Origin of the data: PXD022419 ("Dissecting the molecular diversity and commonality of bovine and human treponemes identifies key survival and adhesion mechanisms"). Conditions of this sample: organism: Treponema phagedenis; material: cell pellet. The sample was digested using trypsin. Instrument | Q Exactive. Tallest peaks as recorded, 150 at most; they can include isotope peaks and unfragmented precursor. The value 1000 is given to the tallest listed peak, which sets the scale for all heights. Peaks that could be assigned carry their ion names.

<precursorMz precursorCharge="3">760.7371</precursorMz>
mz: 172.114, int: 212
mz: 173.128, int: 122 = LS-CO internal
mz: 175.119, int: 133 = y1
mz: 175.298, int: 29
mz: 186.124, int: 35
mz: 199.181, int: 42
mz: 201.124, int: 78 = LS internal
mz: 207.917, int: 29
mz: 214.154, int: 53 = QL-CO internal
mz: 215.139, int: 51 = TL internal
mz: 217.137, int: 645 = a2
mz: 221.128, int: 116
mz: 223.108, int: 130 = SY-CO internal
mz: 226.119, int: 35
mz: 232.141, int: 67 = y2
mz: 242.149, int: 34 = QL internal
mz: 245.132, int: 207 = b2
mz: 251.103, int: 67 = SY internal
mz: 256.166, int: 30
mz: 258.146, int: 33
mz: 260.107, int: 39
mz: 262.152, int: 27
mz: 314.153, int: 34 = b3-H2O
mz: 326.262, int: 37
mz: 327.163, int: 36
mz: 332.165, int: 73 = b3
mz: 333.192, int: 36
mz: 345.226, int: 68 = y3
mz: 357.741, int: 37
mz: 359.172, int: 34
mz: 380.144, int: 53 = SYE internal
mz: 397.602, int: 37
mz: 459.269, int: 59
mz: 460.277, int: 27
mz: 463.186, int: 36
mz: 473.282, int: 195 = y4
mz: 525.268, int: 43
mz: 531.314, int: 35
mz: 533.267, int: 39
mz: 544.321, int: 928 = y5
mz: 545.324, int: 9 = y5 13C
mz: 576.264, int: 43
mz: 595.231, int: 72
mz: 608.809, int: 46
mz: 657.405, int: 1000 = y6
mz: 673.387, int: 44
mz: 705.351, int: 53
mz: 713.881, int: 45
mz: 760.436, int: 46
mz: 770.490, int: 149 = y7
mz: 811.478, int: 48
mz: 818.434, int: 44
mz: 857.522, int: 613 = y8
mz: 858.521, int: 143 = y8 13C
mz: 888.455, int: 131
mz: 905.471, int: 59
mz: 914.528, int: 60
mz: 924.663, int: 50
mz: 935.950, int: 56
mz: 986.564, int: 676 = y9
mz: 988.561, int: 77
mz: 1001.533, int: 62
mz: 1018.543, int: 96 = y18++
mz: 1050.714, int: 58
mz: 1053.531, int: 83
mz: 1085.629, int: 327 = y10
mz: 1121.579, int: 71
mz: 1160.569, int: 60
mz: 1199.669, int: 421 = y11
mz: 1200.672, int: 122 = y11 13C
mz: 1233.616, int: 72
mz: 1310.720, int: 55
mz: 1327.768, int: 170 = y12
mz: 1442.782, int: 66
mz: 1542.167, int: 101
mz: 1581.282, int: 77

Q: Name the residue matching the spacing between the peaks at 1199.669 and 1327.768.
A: With a residue mass of 128.095, lysine (K) matches the gap of 128.099.

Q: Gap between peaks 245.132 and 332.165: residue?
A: Peak-to-peak difference 87.033; matches serine (S), residue mass 87.032.

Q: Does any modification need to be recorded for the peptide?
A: None to report.

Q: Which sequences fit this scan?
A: MLSYETLDKNVESIIAQLGR (0.99)

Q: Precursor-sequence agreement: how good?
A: Theoretical m/z 760.7350; mass error +2.8 ppm.

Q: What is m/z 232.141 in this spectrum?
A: m/z 232.141 = y2; the last 2 residues (GR), charge 1+.

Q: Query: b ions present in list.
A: b2 and b3.

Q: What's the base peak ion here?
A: The signal at m/z 657.405 is annotated y6: the last 6 residues (IAQLGR), charge 1+.